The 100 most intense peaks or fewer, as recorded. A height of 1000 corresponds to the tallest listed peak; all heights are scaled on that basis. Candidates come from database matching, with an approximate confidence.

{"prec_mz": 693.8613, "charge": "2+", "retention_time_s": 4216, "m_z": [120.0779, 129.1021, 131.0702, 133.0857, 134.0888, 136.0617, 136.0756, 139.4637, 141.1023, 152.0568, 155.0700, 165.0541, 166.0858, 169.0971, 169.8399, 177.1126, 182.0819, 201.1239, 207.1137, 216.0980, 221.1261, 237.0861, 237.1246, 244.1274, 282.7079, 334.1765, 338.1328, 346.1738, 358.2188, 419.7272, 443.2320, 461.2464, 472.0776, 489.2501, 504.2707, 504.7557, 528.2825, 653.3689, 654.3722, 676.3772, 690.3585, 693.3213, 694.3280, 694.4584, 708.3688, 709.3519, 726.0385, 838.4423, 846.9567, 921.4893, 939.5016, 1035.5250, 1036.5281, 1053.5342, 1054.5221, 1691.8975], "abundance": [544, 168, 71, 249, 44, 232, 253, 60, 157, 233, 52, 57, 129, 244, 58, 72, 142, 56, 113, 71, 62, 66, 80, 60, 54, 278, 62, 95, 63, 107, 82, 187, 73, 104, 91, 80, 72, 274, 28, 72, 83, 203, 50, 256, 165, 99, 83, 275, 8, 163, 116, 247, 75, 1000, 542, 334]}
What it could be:
  TPFPPLGQTNPAF - almost certain
Formula: C66H95N15O18; Precursor mass error: +7.3 ppm; Explained intensity: 44%; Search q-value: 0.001
Annotated peaks: 166.0858 is y1 +F, 237.1246 is y2 +A, 334.1765 is y3 +P, 346.1738 is b3 +TPF, 443.2320 is b4 +P, 653.3689 is b6 +PL, 838.4423 is b8 +GQ, 939.5016 is b9 +T, 1053.5342 is b10 +N, 921.4893 is b9-H2O, 1035.5250 is b10-H2O, 141.1023 is internal PA-CO, 169.0971 is internal PA, 216.0980 is internal TN, 120.0779 is immonium F, 654.3722 is b6 13C, 1036.5281 is b10-H2O 13C

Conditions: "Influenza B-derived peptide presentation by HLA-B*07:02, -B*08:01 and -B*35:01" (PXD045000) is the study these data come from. Sample source (organism): Homo sapiens. Conditions of this sample: strain: C1R.B*35:01; material: B-lymphoblastoid cells; genotype: transfected with HLA-B*35:01; treatment: uninfected; extract: HLA class I peptides immunopurified with W6/32 antibody; fraction: pool 6. The spectra come from peptides that were not subjected to protease digestion. Data acquired on Q Exactive.